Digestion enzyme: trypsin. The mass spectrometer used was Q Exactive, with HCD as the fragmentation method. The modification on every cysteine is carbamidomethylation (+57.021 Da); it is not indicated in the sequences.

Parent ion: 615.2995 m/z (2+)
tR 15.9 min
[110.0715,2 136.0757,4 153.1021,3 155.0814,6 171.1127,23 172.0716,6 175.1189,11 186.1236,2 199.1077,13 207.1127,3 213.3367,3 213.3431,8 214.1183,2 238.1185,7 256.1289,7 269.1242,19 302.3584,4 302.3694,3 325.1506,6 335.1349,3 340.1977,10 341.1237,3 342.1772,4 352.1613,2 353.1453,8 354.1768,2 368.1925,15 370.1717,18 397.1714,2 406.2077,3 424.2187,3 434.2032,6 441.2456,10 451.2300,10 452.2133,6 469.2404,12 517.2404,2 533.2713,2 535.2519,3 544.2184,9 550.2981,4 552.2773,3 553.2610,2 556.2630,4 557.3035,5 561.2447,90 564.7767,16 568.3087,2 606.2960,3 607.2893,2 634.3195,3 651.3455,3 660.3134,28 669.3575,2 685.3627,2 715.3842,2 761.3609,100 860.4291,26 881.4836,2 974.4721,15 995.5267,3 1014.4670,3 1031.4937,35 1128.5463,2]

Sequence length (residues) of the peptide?
11 residues.

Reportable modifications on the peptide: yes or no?
Modifications to report: none.

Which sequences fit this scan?
#1 TPGNVTVPCER (prob. 99%)

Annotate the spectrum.
175.1189 → y1
561.2447 → y4
660.3134 → y5
761.3609 → y6
860.4291 → y7
974.4721 → y8
1031.4937 → y9
1128.5463 → y10
564.7767 → y10++
199.1077 → b2
256.1289 → b3
370.1717 → b4
469.2404 → b5
669.3575 → b7
544.2184 → y4-NH3
1014.4670 → y9-NH3
556.2630 → y10-NH3++
238.1185 → b3-H2O
352.1613 → b4-H2O
353.1453 → b4-NH3
451.2300 → b5-H2O
452.2133 → b5-NH3
552.2773 → b6-H2O
553.2610 → b6-NH3
651.3455 → b7-H2O
171.1127 → a2
342.1772 → a4
441.2456 → a5
606.2960 → precursor-H2O++
155.0814 → int. PG
172.0716 → int. GN
186.1236 → int. NV-CO
214.1183 → int. NV
269.1242 → int. PGN
368.1925 → int. PGNV
568.3087 → int. PGNVTV

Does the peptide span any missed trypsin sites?
Zero.